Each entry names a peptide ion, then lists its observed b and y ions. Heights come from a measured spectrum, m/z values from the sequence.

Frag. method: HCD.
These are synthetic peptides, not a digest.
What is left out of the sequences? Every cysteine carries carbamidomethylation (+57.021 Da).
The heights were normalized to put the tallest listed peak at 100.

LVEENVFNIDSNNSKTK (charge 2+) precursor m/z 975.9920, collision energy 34
147.11 5 y1
213.16 49 b2
248.16 14 y2
342.20 23 b3
376.26 9 y3
463.29 13 y4
471.24 10 b4
577.33 13 y5
585.29 21 b5
634.32 3 y11²⁺
684.36 17 b6
691.37 10 y6
740.87 2 y13²⁺
778.41 50 y7
831.42 3 b7
869.92 6 y15²⁺
893.43 57 y8
945.47 2 b8
1006.52 26 y9
1058.55 3 b9
1120.56 54 y10
1267.63 100 y11
1366.70 17 y12
1480.74 13 y13
1609.78 6 y14
1703.82 3 b15
1738.82 6 y15

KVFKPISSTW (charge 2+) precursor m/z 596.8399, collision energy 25
205.10 88 y1
228.17 25 b2
306.14 60 y2
375.24 22 b3
393.18 7 y3
400.76 1 b7²⁺
444.27 3 b8²⁺
480.21 9 y4
494.79 52 b9²⁺
503.33 49 b4
593.29 2 y5
600.39 3 b5
690.35 66 y6
713.47 30 b6
800.50 20 b7
818.44 18 y7
887.53 43 b8
965.51 100 y8
988.58 63 b9
1064.58 61 y9

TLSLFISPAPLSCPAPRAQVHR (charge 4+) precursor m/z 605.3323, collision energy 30
175.12 7 y1
215.14 15 b2
302.17 3 b3
415.26 2 b4
432.25 2 y7²⁺
496.93 46 y13³⁺
516.30 21 y9²⁺
520.61 2 y14³⁺
552.96 6 y15³⁺
562.32 7 b5
581.97 5 y16³⁺
596.31 11 y10²⁺
639.83 38 y11²⁺
675.41 2 b6
696.37 16 y12²⁺
735.40 2 y20³⁺
744.90 100 y13²⁺
762.44 3 b7
780.41 13 y14²⁺
828.94 35 y15²⁺
872.46 16 y16²⁺
929.00 6 y17²⁺
930.53 3 b9

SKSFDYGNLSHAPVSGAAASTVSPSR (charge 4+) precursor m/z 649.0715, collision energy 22
175.12 1 y1
180.11 1 y3²⁺
216.13 6 b2
223.62 2 y4²⁺
262.15 1 y2
273.16 3 y5²⁺
303.17 1 b3
323.68 5 y6²⁺
359.20 26 y3
367.20 9 y7²⁺
402.71 3 y8²⁺
438.23 2 y9²⁺
446.24 100 y4
468.89 1 b13³⁺
501.91 1 b14³⁺
506.74 1 b9²⁺
545.30 67 y5
549.93 2 b16³⁺
565.26 3 b5
573.61 23 b17³⁺
597.29 43 b18³⁺
618.79 2 b11²⁺
620.97 42 b19³⁺
646.35 38 y6
649.98 24 b20³⁺
654.30 11 b12²⁺
702.83 1 b13²⁺
733.38 51 y7
745.69 6 b23³⁺
752.36 10 b14²⁺
793.38 1 y24³⁺
795.88 3 b15²⁺
804.42 11 y8
824.39 29 b16²⁺
859.91 64 b17²⁺
875.46 3 y9
895.43 71 b18²⁺
930.95 30 b19²⁺
974.46 6 b20²⁺
1024.99 5 b21²⁺
1307.60 1 b12

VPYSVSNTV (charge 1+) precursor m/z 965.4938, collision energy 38
197.13 100 b2
219.13 14 y2
360.19 37 b3
447.22 97 b4
546.29 8 b5
633.32 6 b6
848.41 5 b8

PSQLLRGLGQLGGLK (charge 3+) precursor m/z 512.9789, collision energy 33
147.11 24 y1
159.11 2 y3²⁺
185.09 14 b2
244.17 9 y5²⁺
260.20 5 y2
313.15 5 b3
317.22 3 y3
348.21 2 b6²⁺
374.24 9 y4
487.32 3 y5
525.81 4 b10²⁺
556.35 6 y11²⁺
612.89 19 y12²⁺
672.40 6 y7
676.92 31 y13²⁺
720.44 100 y14²⁺

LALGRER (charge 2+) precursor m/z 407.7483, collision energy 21
175.12 100 y1
185.13 37 b2
304.16 9 y2
315.69 44 y5²⁺
351.21 35 y6²⁺
517.28 20 y4
630.37 23 y5
640.38 95 b6
701.41 10 y6

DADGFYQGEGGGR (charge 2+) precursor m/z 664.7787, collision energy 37
175.12 9 y1
187.07 40 b2
232.14 3 y2
289.16 4 y3
302.10 14 b3
346.18 39 y4
359.12 17 b4
475.23 8 y5
506.19 5 b5
514.23 2 y10²⁺
532.25 76 y6
660.31 52 y7
823.37 100 y8
970.44 17 y9
1027.46 28 y10
1142.49 13 y11

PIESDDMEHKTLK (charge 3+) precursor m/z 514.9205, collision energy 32
147.11 57 y1
211.14 59 b2
260.20 21 y2
313.70 19 y5²⁺
340.19 20 b3
361.24 29 y3
378.22 3 y6²⁺
443.74 25 y7²⁺
489.34 25 y4
501.26 23 y8²⁺
527.71 1 b9²⁺
542.25 9 b5
558.77 14 y9²⁺
591.76 5 b10²⁺
602.29 53 y10²⁺
626.40 36 y5
642.28 9 b11²⁺
657.27 25 b6
666.81 100 y11²⁺
698.82 4 b12²⁺
723.35 46 y12²⁺
755.44 20 y6
788.31 3 b7
886.48 10 y7
917.36 2 b8
1001.51 9 y8
1054.41 1 b9
1116.54 8 y9
1203.57 15 y10
1332.61 4 y11

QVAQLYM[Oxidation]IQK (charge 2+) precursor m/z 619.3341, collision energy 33
147.11 38 y1
228.13 45 b2
275.17 37 y2
299.17 47 b3
388.26 35 y3
427.23 7 b4
535.29 33 y4
540.31 5 b5
698.35 96 y5
811.44 78 y6
939.50 28 y7
1010.53 100 y8
1091.56 3 b9
1109.60 7 y9

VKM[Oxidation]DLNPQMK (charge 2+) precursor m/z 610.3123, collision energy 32
147.11 28 y1
228.17 53 b2
278.15 31 y2
375.21 9 b3
406.21 3 y3
490.23 12 b4
496.73 3 y8²⁺
503.26 95 y4
537.26 5 b9²⁺
560.78 93 y9²⁺
603.32 8 b5
617.31 27 y5
717.36 19 b6
730.39 26 y6
845.42 51 y7
942.47 9 b8
992.45 100 y8
1073.51 5 b9
1120.55 3 y9

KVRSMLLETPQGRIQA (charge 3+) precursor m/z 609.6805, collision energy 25
218.11 4 y2
358.22 6 b6²⁺
385.22 100 y7²⁺
414.76 20 b7²⁺
435.74 25 y8²⁺
479.28 35 b8²⁺
529.80 81 b9²⁺
544.32 15 y5
578.33 3 b10²⁺
642.36 6 b11²⁺
672.38 8 y6
715.43 8 b6
748.92 3 b13²⁺
769.43 98 y7
805.46 7 b14²⁺
828.51 8 b7
849.97 3 y15²⁺
870.48 15 y8
957.55 18 b8
999.52 7 y9
1058.60 21 b9

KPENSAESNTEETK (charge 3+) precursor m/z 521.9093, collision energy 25
147.11 9 y1
226.15 9 b2
248.16 19 y2
278.64 17 b5²⁺
304.15 15 y5²⁺
314.16 18 b6²⁺
378.68 20 b7²⁺
404.69 19 y7²⁺
422.20 11 b8²⁺
479.22 8 b9²⁺
506.25 47 y4
556.27 100 b5
607.29 73 y5
627.31 95 b6
721.34 43 y6
756.35 82 b7
808.37 85 y7
843.38 25 b8
937.41 56 y8